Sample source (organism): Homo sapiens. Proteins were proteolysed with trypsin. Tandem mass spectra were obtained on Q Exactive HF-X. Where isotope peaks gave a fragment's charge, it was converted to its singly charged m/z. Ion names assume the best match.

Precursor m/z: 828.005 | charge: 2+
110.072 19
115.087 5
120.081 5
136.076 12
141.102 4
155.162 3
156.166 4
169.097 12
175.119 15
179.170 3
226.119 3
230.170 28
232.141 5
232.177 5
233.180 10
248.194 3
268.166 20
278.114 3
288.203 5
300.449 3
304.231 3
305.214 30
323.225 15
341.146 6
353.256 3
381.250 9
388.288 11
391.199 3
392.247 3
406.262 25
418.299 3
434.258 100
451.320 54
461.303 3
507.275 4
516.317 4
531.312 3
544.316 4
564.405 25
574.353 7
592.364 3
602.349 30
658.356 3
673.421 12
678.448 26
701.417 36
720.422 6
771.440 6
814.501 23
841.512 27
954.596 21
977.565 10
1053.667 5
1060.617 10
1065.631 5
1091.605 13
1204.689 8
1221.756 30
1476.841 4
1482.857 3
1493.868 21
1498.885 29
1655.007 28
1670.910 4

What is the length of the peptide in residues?
The peptide is 9 residues long.

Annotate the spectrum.
451.320 → y1
564.405 → y2
678.448 → y3
841.512 → y4
954.596 → y5
1053.667 → y6
1221.756 → y8
434.258 → b1
531.312 → b2
602.349 → b3
701.417 → b4
814.501 → b5
977.565 → b6
1091.605 → b7
1204.689 → b8
406.262 → a1
574.353 → a3
673.421 → a4
1655.007 → precursor
141.102 → int(PA-CO)
169.097 → int(PA)
268.166 → int(PAV)
278.114 → int(YN)
381.250 → int(PAVL)
391.199 → int(LYN)
544.316 → int(PAVLY)
658.356 → int(PAVLYN)
136.076 → imm. Y
305.214 → intact tag

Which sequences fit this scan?
(+304.21)-EPAVLYNLK(+304.21)
Posterior probability: 99%